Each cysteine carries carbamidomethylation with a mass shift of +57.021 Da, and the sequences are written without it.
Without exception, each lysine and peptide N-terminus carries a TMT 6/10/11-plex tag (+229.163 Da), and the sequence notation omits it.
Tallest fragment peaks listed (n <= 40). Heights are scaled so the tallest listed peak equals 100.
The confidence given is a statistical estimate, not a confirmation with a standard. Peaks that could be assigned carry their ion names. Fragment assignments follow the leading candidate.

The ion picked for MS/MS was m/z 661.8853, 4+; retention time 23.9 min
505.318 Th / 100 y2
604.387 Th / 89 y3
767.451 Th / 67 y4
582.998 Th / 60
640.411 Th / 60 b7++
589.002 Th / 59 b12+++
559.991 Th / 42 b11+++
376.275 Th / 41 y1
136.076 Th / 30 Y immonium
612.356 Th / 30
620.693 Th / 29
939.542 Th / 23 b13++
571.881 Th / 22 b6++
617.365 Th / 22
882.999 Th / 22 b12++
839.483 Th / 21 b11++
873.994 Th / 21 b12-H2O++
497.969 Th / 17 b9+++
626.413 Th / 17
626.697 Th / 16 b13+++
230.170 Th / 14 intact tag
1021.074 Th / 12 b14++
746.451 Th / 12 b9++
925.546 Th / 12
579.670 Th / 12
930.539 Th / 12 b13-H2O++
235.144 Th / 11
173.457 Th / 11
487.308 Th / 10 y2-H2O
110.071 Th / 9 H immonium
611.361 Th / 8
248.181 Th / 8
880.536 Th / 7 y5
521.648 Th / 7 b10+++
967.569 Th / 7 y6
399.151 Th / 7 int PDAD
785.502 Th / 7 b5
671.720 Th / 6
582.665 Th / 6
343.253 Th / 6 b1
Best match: IITVEKHPDADSLYVEK
Assignment confidence: almost certain
Modified residues: only the fixed ones
Formula: C112[13C]12H201N24[15N]3O35
Precursor error: +1.1 ppm
Cleavages seen: 12 of 16
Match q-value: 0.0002
Species: Homo sapiens
Stretches of unproven order: I2-E5, P8-D9

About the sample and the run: The sample originates from Homo sapiens. The sample: material: sperm from semen; clinical group: normal. Proteolysis: trypsin. Spectra from Orbitrap Fusion, fragmentation method HCD.